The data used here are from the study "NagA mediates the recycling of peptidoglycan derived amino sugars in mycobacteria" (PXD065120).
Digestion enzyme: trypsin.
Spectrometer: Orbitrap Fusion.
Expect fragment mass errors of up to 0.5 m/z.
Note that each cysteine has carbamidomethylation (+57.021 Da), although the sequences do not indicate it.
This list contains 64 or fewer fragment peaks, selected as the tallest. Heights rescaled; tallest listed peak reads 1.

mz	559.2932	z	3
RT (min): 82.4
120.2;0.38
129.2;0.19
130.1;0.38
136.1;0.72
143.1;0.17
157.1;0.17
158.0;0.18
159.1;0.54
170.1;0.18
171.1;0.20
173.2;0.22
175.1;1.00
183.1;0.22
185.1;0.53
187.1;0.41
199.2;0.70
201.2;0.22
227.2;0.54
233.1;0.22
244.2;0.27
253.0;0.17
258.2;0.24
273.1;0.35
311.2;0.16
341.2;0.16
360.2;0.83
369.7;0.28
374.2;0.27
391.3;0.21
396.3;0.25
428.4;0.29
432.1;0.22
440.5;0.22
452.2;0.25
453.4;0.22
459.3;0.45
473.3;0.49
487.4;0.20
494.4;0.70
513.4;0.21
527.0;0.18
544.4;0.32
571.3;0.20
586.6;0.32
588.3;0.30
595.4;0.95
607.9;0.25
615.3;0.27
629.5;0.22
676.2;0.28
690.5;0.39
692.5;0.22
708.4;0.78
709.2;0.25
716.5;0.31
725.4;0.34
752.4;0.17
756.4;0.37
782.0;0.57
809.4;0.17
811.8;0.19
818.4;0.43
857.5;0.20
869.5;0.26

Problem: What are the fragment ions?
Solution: y1 +R (175.1) | y3 +AN (360.2) | y4 +I (473.3) | y5 +D (588.3) | y7 +DD (818.4) | y8²⁺ +V (459.3) | y11²⁺ +GSQ (595.4) | y13²⁺ +FL (725.4) | y14²⁺ +I (782.0) | b2 +II (227.2) | b3 +F (374.2) | b4 +L (487.4) | b5 +G (544.4) | y1-H2O (157.1) | y5-NH3 (571.3) | a2 (199.2) | immonium F (120.2)

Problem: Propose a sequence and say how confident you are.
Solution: IIFLGSQVDDDIANR
Confidence: 99%

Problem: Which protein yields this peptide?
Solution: ATP-dependent Clp protease proteolytic subunit (clpP, A0R198), residues 26 to 40.